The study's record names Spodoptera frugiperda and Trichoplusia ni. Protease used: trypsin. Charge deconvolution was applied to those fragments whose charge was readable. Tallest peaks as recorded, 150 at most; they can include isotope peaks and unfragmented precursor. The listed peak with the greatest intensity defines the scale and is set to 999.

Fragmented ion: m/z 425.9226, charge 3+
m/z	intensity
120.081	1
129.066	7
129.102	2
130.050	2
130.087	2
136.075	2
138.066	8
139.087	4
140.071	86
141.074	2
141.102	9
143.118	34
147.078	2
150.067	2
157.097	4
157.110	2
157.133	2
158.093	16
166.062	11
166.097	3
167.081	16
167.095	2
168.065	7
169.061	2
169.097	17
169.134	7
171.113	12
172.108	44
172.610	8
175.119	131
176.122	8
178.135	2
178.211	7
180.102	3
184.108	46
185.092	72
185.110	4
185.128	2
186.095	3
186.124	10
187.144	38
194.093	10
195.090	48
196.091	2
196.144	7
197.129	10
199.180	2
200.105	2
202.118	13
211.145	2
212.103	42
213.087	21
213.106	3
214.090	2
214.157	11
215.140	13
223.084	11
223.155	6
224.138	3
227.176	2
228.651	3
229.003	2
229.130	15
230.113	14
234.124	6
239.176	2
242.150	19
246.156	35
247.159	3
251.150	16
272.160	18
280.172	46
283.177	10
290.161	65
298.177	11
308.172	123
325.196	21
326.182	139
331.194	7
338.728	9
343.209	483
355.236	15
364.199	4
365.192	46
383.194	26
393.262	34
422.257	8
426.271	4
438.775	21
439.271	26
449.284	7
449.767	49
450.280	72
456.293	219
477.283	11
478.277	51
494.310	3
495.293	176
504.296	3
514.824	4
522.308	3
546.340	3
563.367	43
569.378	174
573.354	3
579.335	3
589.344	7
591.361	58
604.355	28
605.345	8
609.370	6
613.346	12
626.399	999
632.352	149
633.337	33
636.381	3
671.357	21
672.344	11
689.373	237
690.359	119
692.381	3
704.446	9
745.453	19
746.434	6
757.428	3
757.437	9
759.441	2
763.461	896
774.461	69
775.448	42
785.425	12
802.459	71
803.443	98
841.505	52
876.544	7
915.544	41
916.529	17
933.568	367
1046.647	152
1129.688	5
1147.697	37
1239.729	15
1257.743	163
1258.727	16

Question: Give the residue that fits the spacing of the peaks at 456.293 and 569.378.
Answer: For a gap of 113.085, the match is leucine or isoleucine (L/I), with residue mass 113.084.

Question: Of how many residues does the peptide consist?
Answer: Residue count: 12.

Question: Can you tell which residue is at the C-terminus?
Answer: R (arginine).

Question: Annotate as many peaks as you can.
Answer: 175.119 y1+ +R, 246.156 y2+ +A, 343.209 y3+ +P, 172.108 y3++, 456.293 y4+ +L, 228.651 y4++, 569.378 y5+ +L, 626.399 y6+ +G, 763.461 y7+ +H, 876.544 y8+ +I, 438.775 y8++, 1046.647 y10+ +LG, 1147.697 y11+ +T, 230.113 b2+ +QT, 157.110 y1-H2O+, 158.093 y1-NH3+, 229.130 y2-NH3+, 325.196 y3-H2O+, 326.182 y3-NH3+, 439.271 y4-NH3+, 609.370 y6-NH3+, 746.434 y7-NH3+, 1129.688 y11-H2O+, 212.103 b2-H2O+, 213.087 b2-NH3+, 383.194 b4-NH3+, 495.293 b5-H2O+, 632.352 b6-H2O+, 633.337 b6-NH3+, 689.373 b7-H2O+, 690.359 b7-NH3+, 802.459 b8-H2O+, 803.443 b8-NH3+, 915.544 b9-H2O+, 916.529 b9-NH3+, 202.118 a2+, 141.102 int. PA-CO, 143.118 int. LG-CO, 169.097 int. PA, 171.113 int. LG, 187.144 int. TL-CO, 195.090 int. HG, 197.129 int. TL-H2O, 199.180 int. LL-CO, 211.145 int. LP, 215.140 int. TL, 223.155 int. IH-CO, 227.176 int. LL, 251.150 int. IH, 272.160 int. TLG, 308.172 int. GIH, 365.192 int. GIHG, 172.610 y3++ M+1, 176.122 y1+ M+1, 196.091 int. HG M+1, 213.106 b2-H2O+ M+1, 214.090 b2-NH3+ M+1, 247.159 y2+ M+1

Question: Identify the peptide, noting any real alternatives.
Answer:
1) QTLGIHGLLPAR (very strong)

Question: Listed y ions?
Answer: y1, y2, y3, y4, y5, y6, y7, y8, y10 and y11.

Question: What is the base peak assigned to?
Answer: Assignment for m/z 626.399: y6+, i.e. the last 6 residues (GLLPAR), charge 1+.

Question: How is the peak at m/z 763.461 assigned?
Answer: Assignment for m/z 763.461: y7+, i.e. the last 7 residues (HGLLPAR), charge 1+.